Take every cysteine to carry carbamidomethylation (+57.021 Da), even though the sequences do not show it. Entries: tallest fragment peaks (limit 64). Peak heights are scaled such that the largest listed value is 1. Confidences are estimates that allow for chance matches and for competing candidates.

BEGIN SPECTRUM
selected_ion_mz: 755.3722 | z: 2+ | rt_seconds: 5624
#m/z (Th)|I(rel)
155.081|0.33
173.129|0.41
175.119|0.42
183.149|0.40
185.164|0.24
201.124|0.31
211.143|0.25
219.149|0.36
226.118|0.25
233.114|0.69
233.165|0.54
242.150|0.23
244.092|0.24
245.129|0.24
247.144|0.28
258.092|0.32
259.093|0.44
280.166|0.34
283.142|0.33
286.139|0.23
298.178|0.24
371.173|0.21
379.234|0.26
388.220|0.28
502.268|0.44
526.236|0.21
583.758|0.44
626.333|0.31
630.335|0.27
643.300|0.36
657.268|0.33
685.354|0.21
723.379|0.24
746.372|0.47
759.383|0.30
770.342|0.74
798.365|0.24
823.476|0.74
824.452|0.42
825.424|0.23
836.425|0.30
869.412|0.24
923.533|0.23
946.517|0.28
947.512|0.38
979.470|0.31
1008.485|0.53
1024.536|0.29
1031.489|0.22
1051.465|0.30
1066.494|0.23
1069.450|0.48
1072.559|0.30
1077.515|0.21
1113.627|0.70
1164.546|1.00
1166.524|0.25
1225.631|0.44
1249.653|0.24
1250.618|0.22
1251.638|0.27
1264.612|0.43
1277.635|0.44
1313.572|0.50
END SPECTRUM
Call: VFFVHEGYQGLVD
Reliability: 0.99
Modifications: none
Chemical formula: C72H100N16O20
Theoretical neutral mass: 1508.7300 Da
Error: -0.1 ppm
Matched intensity: 18%
Bond coverage: 6 of 12
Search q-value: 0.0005
Measured neutral mass: 1508.730 Da
Peptide ends: one end was not made by the enzyme
Identified fragments:
233.114	y2
247.144	b2
630.335	b5
759.383	b6
979.470	b8
1164.546	b10
1277.635	b11
219.149	a2
746.372	precursor-H2O^2

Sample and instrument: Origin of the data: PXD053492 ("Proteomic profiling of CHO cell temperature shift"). The origin of the sample is Cricetulus griseus. Sample conditions: strain: CHO-K1 (monoclonal antibody producing); material: cells; medium: SFM-II; treatment: 37 °C (no shift). Proteins were cut into peptides with trypsin. Acquired on Orbitrap Eclipse with HCD.